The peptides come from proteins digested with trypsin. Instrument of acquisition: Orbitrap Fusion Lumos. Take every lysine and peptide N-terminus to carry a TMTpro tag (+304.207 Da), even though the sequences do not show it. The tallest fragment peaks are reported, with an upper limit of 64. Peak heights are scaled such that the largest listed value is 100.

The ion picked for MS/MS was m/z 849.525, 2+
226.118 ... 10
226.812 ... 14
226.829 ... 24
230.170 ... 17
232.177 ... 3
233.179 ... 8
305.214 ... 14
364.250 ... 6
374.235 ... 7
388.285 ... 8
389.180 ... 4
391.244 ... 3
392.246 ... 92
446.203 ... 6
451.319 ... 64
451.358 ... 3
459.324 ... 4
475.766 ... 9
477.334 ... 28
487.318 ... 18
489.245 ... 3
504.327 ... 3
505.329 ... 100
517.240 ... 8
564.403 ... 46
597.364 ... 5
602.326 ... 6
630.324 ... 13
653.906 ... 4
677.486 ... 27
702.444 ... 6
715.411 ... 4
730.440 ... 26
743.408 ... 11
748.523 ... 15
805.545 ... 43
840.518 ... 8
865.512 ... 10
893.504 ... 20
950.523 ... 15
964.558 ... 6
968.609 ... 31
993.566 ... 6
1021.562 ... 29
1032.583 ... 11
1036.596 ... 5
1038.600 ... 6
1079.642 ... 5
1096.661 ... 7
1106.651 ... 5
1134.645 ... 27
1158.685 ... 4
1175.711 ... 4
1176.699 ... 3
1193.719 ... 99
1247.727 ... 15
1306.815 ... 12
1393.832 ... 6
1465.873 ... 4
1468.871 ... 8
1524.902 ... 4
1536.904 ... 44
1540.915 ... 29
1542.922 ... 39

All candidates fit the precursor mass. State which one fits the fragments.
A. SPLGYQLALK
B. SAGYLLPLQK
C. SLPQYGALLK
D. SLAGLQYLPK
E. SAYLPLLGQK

C, peptide SLPQYGALLK. Matched ions (b and y): 10 for A, 5 for B, 18 for C, 8 for D and 5 for E.

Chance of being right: 99%
Assigned peaks: 451.319 y1, 564.403 y2, 677.486 y3, 748.523 y4, 805.545 y5, 968.609 y6, 1096.661 y7, 1193.719 y8, 597.364 y8^2+, 653.906 y9^2+, 392.246 b1, 505.329 b2, 730.440 b4, 893.504 b5, 950.523 b6, 1021.562 b7, 1134.645 b8, 1247.727 b9, 1079.642 y7-NH3, 1176.699 y8-NH3, 487.318 b2-H2O, 364.250 a1, 477.334 a2, 702.444 a4, 865.512 a5, 993.566 a7, 1106.651 a8, 840.518 parent-H2O^2+, 226.118 internal PQ, 389.180 internal PQY, 446.203 internal PQYG, 517.240 internal PQYGA, 630.324 internal PQYGAL, 305.214 whole tag